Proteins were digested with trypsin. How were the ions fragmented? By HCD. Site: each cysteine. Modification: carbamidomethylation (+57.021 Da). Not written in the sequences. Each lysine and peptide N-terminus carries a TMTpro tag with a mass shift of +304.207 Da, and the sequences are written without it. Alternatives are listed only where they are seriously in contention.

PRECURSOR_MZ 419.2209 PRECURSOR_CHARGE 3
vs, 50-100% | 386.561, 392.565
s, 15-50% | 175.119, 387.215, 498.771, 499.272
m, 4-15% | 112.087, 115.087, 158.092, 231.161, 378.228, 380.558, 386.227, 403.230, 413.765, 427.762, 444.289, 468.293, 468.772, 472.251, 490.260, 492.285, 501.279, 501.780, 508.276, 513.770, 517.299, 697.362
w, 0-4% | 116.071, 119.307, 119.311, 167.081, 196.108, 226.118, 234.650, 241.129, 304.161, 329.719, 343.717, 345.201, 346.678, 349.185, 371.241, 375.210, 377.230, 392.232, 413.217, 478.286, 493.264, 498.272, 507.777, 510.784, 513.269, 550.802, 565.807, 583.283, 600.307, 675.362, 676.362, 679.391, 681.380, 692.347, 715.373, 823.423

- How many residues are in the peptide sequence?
  Residues: 7.

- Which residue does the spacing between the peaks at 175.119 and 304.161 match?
  They sit 129.042 apart, and that matches glutamate (E) (residue mass 129.043).

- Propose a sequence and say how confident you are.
  - RPQS[Phospho]VER | 99%

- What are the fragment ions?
  immonium R-NH3 112.087; y1-NH3 158.092; y1 175.119; internal-PQ 226.118; b1(2+) 231.161; y2 304.161; b3(2+) 343.717; y6-H3PO4(2+) 349.185; b4-H3PO4(2+) 378.228; precursor-H3PO4(3+) 386.561; y3 403.230; precursor-H2O(3+) 413.217; b5-H3PO4(2+) 427.762; y4-H3PO4 472.251; b6-H3PO4(2+) 492.285; y5-H3PO4 600.307; y6-H3PO4 697.362

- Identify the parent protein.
  Etoposide-induced protein 2.4 (Ei24, Q61070), residues 53 to 59.

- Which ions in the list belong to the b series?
  b1 and b3.